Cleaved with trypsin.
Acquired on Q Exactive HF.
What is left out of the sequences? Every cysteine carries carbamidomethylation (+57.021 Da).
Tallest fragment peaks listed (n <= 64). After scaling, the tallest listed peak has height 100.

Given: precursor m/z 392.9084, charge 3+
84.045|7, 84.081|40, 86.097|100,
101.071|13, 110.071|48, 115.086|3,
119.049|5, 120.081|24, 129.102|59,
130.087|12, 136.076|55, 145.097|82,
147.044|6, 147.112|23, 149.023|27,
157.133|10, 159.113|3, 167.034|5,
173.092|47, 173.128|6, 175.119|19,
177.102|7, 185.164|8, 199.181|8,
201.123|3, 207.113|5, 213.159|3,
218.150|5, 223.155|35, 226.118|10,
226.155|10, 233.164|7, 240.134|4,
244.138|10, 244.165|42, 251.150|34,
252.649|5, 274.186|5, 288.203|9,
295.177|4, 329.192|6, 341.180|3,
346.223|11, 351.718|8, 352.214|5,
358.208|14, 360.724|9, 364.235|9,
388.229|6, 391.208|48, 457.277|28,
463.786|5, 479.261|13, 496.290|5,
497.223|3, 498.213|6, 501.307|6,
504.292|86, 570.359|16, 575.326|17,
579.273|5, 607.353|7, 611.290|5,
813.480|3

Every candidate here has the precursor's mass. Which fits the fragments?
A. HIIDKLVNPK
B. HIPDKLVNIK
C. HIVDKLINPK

A
The b and y ions that match come to 13 for A, 3 for B and 5 for C.

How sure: 99%
Marked peaks:
* 84.081 = immonium K-NH3
* 86.097 = immonium L/I
* 110.071 = immonium H
* 129.102 = y1-H2O
* 130.087 = y1-NH3
* 147.112 = y1
* 223.155 = a2
* 226.155 = y2-H2O
* 240.134 = b4++
* 244.165 = y2
* 251.150 = b2
* 295.177 = b5-H2O++
* 341.180 = y3-NH3
* 346.223 = b3-H2O
* 351.718 = b6-H2O++
* 352.214 = b6-NH3++
* 358.208 = y3
* 360.724 = b6++
* 364.235 = b3
* 457.277 = y4
* 463.786 = y8++
* 479.261 = b4
* 570.359 = y5
* 607.353 = b5
* 813.480 = y7